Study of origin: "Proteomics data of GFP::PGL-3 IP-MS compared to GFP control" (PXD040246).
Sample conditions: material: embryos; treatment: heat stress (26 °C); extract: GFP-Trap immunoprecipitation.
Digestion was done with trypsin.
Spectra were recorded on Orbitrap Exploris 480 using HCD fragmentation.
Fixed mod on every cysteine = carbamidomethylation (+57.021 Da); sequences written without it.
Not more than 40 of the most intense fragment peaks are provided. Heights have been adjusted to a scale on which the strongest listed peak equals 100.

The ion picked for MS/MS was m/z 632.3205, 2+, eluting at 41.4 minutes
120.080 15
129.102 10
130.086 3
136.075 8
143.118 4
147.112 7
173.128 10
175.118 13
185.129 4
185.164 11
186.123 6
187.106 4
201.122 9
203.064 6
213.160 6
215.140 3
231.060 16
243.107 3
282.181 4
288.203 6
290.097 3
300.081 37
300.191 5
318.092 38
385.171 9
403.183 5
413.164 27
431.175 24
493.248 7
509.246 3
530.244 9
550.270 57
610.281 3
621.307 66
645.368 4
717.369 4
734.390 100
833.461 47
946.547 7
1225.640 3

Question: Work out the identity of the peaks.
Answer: 175.118: y1+; 493.248: y4+; 550.270: y5+; 621.307: y6+; 734.390: y7+; 833.461: y8+; 946.547: y9+; 231.060: b2+; 318.092: b3+; 431.175: b4+; 530.244: b5+; 717.369: y7-NH3+; 300.081: b3-H2O+; 413.164: b4-H2O+; 203.064: a2+; 290.097: a3+; 403.183: a4+; 173.128: SL-CO internal; 185.129: LA internal; 185.164: LV-CO internal; 201.122: SL internal; 213.160: LV internal; 282.181: SLV-H2O internal; 300.191: SLV internal; 120.080: imm(F)

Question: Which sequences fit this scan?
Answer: DDSLVLAGGNFR (99%)